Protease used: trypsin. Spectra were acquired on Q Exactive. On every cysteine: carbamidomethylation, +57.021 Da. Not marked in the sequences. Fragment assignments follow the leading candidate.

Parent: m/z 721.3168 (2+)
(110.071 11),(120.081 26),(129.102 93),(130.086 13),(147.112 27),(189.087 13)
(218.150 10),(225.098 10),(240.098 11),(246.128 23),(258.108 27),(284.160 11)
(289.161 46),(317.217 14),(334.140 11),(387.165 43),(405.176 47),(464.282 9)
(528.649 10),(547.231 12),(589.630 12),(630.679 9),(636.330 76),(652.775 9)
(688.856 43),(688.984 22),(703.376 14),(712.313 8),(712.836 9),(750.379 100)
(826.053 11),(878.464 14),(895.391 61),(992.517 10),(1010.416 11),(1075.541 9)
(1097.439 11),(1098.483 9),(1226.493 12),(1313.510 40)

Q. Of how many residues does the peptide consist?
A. Its length is 13 residues.

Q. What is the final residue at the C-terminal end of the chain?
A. That is arginine (R).

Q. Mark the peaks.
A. y3+ = 289.161; y8+ = 895.391; y9+ = 1010.416; y10+ = 1097.439; y11+ = 1226.493; y12+ = 1313.510; b5+ = 547.231; y4-NH3+ = 387.165; prec-H2O++ = 712.313

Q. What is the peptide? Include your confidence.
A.
1) KSESDAQEYDGGR - near certain